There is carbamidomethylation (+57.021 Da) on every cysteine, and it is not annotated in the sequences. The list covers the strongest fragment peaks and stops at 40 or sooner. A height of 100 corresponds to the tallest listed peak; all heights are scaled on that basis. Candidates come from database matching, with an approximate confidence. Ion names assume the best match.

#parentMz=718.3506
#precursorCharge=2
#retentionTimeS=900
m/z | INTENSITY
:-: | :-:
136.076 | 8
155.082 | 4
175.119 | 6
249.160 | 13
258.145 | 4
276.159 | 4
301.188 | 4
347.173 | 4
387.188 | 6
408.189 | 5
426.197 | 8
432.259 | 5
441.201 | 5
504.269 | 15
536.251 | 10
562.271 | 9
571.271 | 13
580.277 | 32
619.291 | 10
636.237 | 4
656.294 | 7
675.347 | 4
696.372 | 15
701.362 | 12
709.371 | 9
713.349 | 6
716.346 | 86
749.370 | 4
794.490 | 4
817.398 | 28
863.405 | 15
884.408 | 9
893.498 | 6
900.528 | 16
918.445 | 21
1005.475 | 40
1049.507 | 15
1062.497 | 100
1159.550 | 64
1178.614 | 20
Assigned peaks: 136.076 = imm(Y); 155.082 = int. PG; 249.160 = a2; 258.145 = y2-18; 276.159 = y2; 387.188 = y3-18; 441.201 = int. PDVE; 504.269 = y4; 571.271 = y11-18(2+); 580.277 = y11(2+); 619.291 = y5; 716.346 = y6; 918.445 = y8; 1005.475 = y9; 1062.497 = y10; 1159.550 = y11
Proposed peptide: YLPGSTTPDVEEK
How sure: very strong
PTMs: none | Elemental formula: C63H98N14O24 | Monoisotopic mass: 1434.6878 Da | Share of listed intensity explained: 65% | Cleavages seen: 8 of 12 | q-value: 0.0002 | Source protein: NADP-dependent oxidoreductase domain-containing protein (PPAR00522_LOCUS13246, A0A7S0V932) | Residues: 267-279 | Precursor neutral mass: 1434.687 Da | Residues whose order the peaks leave open: Y1-L2, V10-E11, E12-K13

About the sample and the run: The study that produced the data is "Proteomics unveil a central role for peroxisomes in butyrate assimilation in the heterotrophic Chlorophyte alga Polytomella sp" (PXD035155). The biological material was derived from Polytomella sp. SAG 198.80. Cleaved with trypsin. Spectra from Q Exactive HF.